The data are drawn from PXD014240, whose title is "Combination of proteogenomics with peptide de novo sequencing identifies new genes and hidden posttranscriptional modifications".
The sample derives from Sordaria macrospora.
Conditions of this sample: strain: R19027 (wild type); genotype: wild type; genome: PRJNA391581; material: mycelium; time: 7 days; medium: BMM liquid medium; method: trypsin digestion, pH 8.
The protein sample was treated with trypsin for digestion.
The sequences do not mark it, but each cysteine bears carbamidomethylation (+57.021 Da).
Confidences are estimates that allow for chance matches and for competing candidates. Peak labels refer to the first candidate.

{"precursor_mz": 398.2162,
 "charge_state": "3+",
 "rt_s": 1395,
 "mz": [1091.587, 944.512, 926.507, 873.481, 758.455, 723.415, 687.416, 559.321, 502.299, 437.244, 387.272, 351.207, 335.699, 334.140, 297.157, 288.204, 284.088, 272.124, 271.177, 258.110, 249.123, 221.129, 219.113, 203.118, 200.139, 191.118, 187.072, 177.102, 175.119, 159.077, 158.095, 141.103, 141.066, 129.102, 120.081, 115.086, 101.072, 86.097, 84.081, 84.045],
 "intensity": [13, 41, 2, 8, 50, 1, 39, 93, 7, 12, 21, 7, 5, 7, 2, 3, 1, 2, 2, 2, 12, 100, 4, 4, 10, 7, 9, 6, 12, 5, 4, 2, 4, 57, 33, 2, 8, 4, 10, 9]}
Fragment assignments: 175.12 (y_1 +R); 288.20 (y_2 +L); 387.27 (y_3 +V); 502.30 (y_4 +D); 559.32 (y_5 +G); 687.42 (y_6 +K); 758.46 (y_7 +A); 873.48 (y_8 +D); 437.24 (y_8++); 944.51 (y_9 +A); 1091.59 (y_10 +F); 249.12 (b_2 +TF); 158.10 (y_1-NH3); 271.18 (y_2-NH3); 335.70 (y_6-NH3++); 926.51 (y_9-H2O); 221.13 (a_2); 159.08 (int AD-CO); 187.07 (int AD); 191.12 (int FA-CO); 200.14 (int AK); 219.11 (int FA); 258.11 (int ADA); 272.12 (int GDV); 334.14 (int FAD); 84.08 (immonium K-NH3); 86.10 (immonium L/I); 120.08 (immonium F)
Plausible peptides:
* TFADAKGDVLR, probability 99%
PTMs: none; Elemental formula: C52H85N15O17; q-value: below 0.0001; Source protein: methylmalonate-semialdehyde dehydrogenase (CoA acylating) (SMACR_04851, A0A8S8ZY10); Location: 181-191; Species: Sordaria macrospora; Measured neutral mass: 1191.627 Da; Order not shown by the fragments: none